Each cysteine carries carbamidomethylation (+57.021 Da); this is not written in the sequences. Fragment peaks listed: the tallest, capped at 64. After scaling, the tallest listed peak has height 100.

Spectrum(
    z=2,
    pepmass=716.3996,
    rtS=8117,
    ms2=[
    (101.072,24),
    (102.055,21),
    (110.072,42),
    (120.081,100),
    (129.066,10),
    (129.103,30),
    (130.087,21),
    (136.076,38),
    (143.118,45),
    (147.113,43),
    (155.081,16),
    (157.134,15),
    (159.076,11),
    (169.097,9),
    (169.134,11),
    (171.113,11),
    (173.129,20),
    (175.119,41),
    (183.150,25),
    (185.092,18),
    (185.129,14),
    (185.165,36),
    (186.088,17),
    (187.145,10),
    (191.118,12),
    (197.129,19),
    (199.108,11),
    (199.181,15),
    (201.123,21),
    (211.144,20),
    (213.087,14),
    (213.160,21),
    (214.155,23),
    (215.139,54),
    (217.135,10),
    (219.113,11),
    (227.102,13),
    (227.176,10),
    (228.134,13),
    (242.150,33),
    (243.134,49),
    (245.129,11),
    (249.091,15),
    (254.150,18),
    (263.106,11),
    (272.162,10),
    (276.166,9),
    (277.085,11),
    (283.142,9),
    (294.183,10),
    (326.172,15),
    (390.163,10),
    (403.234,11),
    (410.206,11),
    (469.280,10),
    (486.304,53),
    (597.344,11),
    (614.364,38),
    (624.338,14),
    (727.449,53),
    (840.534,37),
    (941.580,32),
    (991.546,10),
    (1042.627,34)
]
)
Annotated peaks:
- 101.072: immonium Q
- 102.055: immonium E
- 175.119: y1
- 215.139: a2
- 243.134: b2
- 276.166: y2
- 326.172: b3-64
- 469.280: y4-17
- 486.304: y4
- 597.344: y5-17
- 614.364: y5
- 727.449: y6
- 840.534: y7
- 941.580: y8
- 1042.627: y9
Best match: LEM[Oxidation]TTLIQPITR
Certainty: 99%
PTMs: oxidation on M3 | Share of listed intensity explained: 34% | Bond coverage: 9 of 11 | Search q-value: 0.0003 | Protein: U5 small nuclear ribonucleoprotein 200 kDa helicase (snrp-200, Q9U2G0) | Protein positions: 1177-1188 | Neutral mass: 1430.785 Da | Order taken from the database: L1-E2, P9-I10

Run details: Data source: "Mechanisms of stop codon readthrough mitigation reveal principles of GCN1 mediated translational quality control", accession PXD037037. The study covers Caenorhabditis elegans and Homo sapiens. The protein sample was treated with trypsin for digestion. Fragmentation by HCD; spectra measured on Q Exactive HF.